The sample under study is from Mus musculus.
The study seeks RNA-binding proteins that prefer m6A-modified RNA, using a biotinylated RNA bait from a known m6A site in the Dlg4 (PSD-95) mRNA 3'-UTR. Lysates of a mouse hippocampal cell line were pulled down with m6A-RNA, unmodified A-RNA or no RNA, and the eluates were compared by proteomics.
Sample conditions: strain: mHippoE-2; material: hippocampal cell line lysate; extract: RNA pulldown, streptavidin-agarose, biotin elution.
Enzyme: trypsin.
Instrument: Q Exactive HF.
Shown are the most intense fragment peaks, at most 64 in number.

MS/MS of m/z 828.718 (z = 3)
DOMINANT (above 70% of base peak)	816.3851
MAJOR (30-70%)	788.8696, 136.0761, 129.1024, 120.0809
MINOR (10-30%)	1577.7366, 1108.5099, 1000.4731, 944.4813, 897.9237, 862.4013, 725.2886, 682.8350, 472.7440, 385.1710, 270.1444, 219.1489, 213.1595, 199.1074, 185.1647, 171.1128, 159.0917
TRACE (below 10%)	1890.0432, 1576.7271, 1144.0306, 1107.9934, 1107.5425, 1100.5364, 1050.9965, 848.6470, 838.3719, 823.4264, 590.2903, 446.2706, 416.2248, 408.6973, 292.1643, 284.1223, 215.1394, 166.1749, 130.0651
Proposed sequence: TPADTGFAFPDWAYKPESSPGSR (near certain, 99%)
PTMs: none
Calculated mass: 2483.1394 Da
Intensity explained: 70%
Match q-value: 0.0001
Protein's organism: Mus musculus
Measured neutral mass: 2483.132 Da
Order taken from the database: T1-P2, T5-F7, P10-D11, W12-A13, P16-E17, P20-R23
Interpreted peaks: imm. F 120.08; imm. Y 136.08; imm. W 159.09; a2 171.11; b2 199.11; b3 270.14; int. PAD 284.12; int. YK 292.16; b4 385.17; y8^2 408.70; y4 416.22; y9^2 472.74; y6 590.29; y12^2 682.84; y14^2 788.87; y8 816.39; y15^2 862.40; y16^2 897.92; y9 944.48; y10 1107.54; y20^2 1107.99; y14 1576.73; y14 13C 1577.74